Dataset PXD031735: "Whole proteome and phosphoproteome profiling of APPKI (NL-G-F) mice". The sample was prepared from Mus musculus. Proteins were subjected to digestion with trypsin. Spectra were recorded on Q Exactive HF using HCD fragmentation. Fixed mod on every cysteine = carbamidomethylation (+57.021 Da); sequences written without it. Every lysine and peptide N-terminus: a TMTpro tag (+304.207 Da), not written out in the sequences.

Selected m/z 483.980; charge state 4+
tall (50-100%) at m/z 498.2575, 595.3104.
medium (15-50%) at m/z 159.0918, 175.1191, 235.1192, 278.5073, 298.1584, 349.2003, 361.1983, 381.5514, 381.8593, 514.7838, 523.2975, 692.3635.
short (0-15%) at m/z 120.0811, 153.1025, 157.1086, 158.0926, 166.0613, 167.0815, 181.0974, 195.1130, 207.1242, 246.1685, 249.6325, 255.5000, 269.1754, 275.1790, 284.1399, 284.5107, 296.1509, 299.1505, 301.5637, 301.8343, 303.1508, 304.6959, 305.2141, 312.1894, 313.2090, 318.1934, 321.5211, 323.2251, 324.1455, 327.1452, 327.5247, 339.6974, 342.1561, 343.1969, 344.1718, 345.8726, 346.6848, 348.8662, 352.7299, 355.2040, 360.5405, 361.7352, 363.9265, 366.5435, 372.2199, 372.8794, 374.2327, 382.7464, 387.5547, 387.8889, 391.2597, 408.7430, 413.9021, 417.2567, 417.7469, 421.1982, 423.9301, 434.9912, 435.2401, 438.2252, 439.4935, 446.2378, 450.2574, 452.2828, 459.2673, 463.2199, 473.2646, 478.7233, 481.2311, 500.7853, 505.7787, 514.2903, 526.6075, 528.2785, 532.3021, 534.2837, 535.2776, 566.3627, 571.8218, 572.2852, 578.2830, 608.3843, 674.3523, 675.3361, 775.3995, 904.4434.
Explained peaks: 175.1191 (y1 +R) | 361.1983 (y2 +W) | 498.2575 (y3 +H) | 249.6325 (y3²⁺) | 595.3104 (y4 +P) | 298.1584 (y4²⁺) | 692.3635 (y5 +P) | 346.6848 (y5²⁺) | 452.2828 (b1 +F) | 608.3843 (b2 +R) | 304.6959 (b2²⁺) | 382.7464 (b3²⁺ +R) | 255.5000 (b3³⁺) | 157.1086 (y1-H2O) | 158.0926 (y1-NH3) | 344.1718 (y2-NH3) | 481.2311 (y3-NH3) | 578.2830 (y4-NH3) | 675.3361 (y5-NH3) | 775.3995 (y6-H3PO4) | 904.4434 (y7-H3PO4) | 374.2327 (b3-NH3²⁺) | 417.2567 (b4-H3PO4²⁺) | 572.2852 (b6-H3PO4²⁺) | 195.1130 (int. PP) | 207.1242 (int. PH-CO) | 235.1192 (int. PH) | 296.1509 (int. HW-CO) | 313.2090 (int. RR) | 324.1455 (int. HW) | 421.1982 (int. PHW) | 120.0811 (imm. F) | 159.0918 (imm. W) | 305.2141 (whole tag)
Assignment: FRRS(ph)ET(ph)PPHWR
Estimated confidence: very strong, 99%
Chemical formula: C74[13C]7H124N24[15N]2O25P2; Intensity explained: 55%; Backbone bonds with an ion: 8 of 10; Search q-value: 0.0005; Measured neutral mass: 1931.891 Da; Order taken from the database: S4-T6